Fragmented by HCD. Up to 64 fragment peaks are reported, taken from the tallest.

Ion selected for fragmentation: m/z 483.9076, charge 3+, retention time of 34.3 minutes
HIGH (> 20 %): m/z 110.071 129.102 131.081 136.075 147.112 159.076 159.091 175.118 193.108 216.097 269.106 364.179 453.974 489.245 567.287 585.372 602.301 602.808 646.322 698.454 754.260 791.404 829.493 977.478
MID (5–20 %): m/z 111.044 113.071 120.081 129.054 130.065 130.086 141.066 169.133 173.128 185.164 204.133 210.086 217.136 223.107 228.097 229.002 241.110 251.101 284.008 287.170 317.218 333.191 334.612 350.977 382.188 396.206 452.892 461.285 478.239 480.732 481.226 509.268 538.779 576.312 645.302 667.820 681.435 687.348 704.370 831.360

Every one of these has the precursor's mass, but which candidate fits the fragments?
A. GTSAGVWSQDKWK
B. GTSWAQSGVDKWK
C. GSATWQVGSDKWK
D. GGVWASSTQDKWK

GTSAGVWSQDKWK (A).

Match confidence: very strong, 99%
Identified fragments: 129.102 y1-H2O, 130.086 y1-NH3, 131.081 a2, 141.066 b2-H2O, 147.112 y1, 159.076 b2, 159.091 imm(W), 216.097 int. SAG, 228.097 b3-H2O, 333.191 y2, 396.206 y6^2, 461.285 y3, 480.732 y7-NH3^2, 489.245 y7^2, 538.779 y8^2, 567.287 y9^2, 576.312 y4, 602.808 y10^2, 646.322 y11^2, 687.348 y5-NH3, 704.370 y5, 791.404 y6, 977.478 y7